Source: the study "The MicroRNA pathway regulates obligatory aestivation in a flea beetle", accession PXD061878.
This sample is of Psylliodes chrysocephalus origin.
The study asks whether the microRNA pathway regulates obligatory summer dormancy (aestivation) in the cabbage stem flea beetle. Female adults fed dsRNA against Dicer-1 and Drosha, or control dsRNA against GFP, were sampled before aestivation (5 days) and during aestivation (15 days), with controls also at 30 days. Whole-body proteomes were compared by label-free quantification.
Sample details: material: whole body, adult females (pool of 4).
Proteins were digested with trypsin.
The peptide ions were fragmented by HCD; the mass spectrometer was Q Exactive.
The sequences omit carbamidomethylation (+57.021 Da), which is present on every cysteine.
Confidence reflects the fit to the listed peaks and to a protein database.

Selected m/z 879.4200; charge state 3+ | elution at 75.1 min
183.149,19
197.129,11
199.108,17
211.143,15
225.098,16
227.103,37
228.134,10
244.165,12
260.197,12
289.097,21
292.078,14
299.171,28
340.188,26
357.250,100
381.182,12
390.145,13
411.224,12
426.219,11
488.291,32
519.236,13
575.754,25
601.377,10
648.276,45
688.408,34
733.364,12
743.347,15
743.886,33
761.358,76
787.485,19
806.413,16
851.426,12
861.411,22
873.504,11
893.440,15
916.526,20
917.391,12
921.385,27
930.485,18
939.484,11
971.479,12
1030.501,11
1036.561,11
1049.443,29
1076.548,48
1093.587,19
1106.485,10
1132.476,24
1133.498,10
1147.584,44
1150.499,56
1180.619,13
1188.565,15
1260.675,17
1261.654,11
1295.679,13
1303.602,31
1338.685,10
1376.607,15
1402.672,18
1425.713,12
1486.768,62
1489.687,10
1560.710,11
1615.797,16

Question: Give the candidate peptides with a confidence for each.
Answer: HSFFEICQTPELACEVSLMPIK [0.99]

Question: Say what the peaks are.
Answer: 260.197 y2, 357.250 y3, 488.291 y4, 601.377 y5, 688.408 y6, 787.485 y7, 916.526 y8, 1076.548 y9, 1147.584 y10, 1260.675 y11, 1486.768 y13, 743.886 y13++, 225.098 b2, 519.236 b4, 648.276 b5, 761.358 b6, 381.182 b6++, 921.385 b7, 1049.443 b8, 1150.499 b9, 575.754 b9++, 1376.607 b11, 1489.687 b12, 1560.710 b13, 743.347 b6-H2O, 1132.476 b9-H2O, 733.364 a6, 183.149 int. PI-CO, 199.108 int. TP, 211.143 int. PI, 227.103 int. PE, 289.097 int. CQ, 340.188 int. PEL, 390.145 int. CQT, 411.224 int. PELA

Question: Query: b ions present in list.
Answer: b2, b4, b5, b6, b7, b8, b9, b11, b12 and b13.

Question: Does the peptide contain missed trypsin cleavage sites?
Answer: Zero.

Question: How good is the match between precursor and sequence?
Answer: The expected m/z is 879.4234, making the error -3.9 ppm.